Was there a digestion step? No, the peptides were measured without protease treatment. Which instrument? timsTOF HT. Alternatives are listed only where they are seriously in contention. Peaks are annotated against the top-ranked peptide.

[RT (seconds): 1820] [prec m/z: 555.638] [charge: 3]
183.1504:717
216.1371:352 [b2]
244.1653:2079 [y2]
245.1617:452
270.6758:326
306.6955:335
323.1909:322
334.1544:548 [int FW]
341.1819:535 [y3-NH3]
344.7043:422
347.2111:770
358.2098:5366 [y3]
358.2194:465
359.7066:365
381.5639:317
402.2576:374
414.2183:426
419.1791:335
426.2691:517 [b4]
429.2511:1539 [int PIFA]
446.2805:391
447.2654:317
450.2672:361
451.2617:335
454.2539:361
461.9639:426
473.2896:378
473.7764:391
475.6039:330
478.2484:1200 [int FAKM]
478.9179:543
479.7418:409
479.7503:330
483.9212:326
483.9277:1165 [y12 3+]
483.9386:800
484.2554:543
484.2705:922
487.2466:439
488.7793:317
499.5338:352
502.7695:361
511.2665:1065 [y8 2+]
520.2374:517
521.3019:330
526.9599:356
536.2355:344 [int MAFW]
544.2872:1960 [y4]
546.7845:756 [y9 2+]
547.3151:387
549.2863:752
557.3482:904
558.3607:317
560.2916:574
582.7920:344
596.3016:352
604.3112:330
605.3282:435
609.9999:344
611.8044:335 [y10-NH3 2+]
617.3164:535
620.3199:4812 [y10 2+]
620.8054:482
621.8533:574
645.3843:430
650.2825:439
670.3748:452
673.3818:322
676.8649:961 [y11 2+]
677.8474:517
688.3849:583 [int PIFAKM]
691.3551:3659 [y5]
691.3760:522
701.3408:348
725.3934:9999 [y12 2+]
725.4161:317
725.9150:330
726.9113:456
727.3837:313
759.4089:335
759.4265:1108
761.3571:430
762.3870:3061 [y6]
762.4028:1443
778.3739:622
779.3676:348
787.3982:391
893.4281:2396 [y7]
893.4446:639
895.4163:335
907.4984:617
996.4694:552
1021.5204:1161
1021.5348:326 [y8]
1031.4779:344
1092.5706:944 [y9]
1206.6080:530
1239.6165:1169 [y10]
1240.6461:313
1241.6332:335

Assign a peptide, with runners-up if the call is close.
#1 SKPIFAKMAFWNPK: 0.99